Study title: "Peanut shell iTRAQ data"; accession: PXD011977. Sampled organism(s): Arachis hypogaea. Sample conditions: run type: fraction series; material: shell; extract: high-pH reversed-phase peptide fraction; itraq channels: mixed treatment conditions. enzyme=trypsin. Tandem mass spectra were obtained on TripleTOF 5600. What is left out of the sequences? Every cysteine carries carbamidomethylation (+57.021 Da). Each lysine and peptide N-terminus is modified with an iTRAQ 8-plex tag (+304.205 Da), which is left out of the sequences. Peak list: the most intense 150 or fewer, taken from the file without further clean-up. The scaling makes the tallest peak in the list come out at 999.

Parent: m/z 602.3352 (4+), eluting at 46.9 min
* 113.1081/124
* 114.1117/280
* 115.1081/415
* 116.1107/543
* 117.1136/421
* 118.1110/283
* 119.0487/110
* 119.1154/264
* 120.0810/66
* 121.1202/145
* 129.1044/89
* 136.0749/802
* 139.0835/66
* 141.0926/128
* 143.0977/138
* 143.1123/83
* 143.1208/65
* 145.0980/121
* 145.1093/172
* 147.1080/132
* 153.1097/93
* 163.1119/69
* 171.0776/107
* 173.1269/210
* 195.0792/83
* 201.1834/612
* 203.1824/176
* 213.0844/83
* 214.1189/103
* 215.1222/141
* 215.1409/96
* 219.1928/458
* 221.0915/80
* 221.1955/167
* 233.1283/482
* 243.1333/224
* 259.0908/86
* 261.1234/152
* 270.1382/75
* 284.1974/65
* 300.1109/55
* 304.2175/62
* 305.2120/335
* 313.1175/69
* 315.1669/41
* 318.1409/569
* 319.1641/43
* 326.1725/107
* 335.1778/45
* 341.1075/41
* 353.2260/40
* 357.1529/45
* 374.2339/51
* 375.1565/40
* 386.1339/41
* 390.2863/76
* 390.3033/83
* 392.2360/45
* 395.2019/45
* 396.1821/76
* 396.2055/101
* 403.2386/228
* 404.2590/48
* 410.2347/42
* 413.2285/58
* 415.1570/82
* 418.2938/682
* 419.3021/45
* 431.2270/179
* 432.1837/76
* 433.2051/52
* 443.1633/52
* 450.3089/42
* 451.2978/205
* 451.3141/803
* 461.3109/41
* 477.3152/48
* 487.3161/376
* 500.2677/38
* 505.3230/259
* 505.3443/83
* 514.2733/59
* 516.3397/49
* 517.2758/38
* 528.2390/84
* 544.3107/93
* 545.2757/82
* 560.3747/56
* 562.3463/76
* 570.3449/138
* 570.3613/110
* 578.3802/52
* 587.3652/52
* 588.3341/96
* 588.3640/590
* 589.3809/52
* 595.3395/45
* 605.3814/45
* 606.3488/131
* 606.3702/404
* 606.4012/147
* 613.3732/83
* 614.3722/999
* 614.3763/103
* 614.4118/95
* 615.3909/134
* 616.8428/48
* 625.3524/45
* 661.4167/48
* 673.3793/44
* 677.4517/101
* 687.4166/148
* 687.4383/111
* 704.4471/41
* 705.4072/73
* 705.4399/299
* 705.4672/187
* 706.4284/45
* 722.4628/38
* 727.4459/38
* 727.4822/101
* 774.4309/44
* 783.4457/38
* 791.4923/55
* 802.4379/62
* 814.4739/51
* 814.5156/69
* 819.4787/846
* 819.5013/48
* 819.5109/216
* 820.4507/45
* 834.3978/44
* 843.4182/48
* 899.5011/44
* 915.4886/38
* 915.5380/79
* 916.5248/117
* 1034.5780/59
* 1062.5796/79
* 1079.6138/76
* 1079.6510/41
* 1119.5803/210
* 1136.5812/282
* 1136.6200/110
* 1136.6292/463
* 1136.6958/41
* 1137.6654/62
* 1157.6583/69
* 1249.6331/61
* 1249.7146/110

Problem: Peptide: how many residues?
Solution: Residue count: 16.

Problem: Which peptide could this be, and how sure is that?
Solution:
* ISTVNPYGILETSIYK - 0.99

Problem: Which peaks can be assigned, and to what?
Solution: 113.1081 = reporter ion | 114.1117 = reporter ion | 115.1081 = reporter ion | 116.1107 = reporter ion | 117.1136 = reporter ion | 118.1110 = reporter ion | 119.1154 = reporter ion | 121.1202 = reporter ion | 136.0749 = Imm-Y | 284.1974 = internal-GIL | 305.2120 = intact tag | 315.1669 = internal-TVN | 318.1409 = internal-PYG | 390.3033 = a(1) | 418.2938 = b(1) | 419.3021 = b(1) 13C | 431.2270 = internal-PYGI | 432.1837 = internal-NPYG | 451.3141 = y(1) | 487.3161 = b(2)-H2O | 505.3230 = b(2) | 514.2733 = y(6)-NH3(2+) | 544.3107 = internal-PYGIL | 578.3802 = a(3) | 588.3640 = b(3)-H2O | 606.3702 = b(3) | 614.3763 = y(2) | 677.4517 = a(4) | 687.4383 = b(4)-H2O | 705.4399 = b(4) | 727.4459 = y(3) | 791.4923 = a(5) | 802.4379 = b(5)-NH3 | 814.4739 = y(4) | 819.4787 = b(5) | 899.5011 = b(6)-NH3 | 915.5380 = y(5) | 916.5248 = b(6) | 1062.5796 = b(7)-NH3 | 1079.6138 = b(7) | 1119.5803 = b(8)-NH3 | 1136.6292 = b(8) | 1157.6583 = y(7) | 1249.7146 = b(9)

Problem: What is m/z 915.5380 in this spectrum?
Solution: m/z 915.5380 = y(5); the last 5 residues (TSIYK), charge 1+.

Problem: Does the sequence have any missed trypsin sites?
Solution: No missed sites.

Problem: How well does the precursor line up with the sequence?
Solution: Referenced to the computed m/z of 602.3490, the error is -22.8 ppm.

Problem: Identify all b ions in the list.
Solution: b1, b2, b3, b4, b5, b6, b7, b8 and b9.